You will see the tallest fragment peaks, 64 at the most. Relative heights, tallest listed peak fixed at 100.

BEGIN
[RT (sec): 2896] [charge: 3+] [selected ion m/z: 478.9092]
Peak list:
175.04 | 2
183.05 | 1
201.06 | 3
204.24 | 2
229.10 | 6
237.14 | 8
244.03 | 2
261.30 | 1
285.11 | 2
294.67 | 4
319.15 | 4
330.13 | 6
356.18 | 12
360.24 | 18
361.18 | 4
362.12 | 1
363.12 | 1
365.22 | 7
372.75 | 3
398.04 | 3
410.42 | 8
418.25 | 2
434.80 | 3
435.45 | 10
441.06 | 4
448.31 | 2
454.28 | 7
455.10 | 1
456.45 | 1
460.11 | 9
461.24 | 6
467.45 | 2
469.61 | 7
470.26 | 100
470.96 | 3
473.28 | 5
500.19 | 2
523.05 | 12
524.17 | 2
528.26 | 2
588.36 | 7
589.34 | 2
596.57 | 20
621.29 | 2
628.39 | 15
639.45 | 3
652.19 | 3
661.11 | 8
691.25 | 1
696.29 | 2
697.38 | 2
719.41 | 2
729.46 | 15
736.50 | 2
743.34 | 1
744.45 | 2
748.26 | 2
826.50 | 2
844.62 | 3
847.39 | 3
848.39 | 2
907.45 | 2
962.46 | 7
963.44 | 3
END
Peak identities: y1 +R at 175.04, y3 +GK at 360.24, y4²⁺ +I at 237.14, y5 +D at 588.36, y7 +GV at 744.45, y7²⁺ at 372.75, y8 +Y at 907.45, y9²⁺ +H at 523.05, y10²⁺ +F at 596.57, y11²⁺ +E at 661.11, y12³⁺ +G at 460.11, b3 +GGE at 244.03, b5 +FH at 528.26, b6 +Y at 691.25, b7 +G at 748.26, b8 +V at 847.39, b9 +D at 962.46, y3 M+1 at 361.18, y5 M+1 at 589.34, b9 M+1 at 963.44
Hits:
- GGEFHYGVDIGKR [secure, 99%]
PTMs: none
Calculated mass: 1433.7052 Da
Precursor mass error: +0.4 ppm
Share of listed intensity explained: 30%
Bond coverage: 11 of 12
Protein: Peptidoglycan hydrolase CwlO-like protein (HNR31_002572, A0A7V9Z826)
Protein positions: 329-341
Taxon: Thermaerobacillus caldiproteolyticus
Precursor neutral mass: 1433.706 Da

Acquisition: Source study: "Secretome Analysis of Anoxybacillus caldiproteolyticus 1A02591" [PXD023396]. Species of origin: Thermaerobacillus caldiproteolyticus. The sample: strain: 1A02591; material: culture supernatant (secretome); medium: casein medium (0.3% casein, 0.2% yeast extract, artificial seawater, pH 7.5); time: 12 h growth at 55°C; extract: TCA/acetone precipitated proteins, trypsin digest; genome: JAEILW000000000. The proteins were cleaved with trypsin. Tandem mass spectra were obtained on LTQ Orbitrap Elite by means of CID fragmentation. Fragment masses are of low resolution, good to about 0.5 m/z.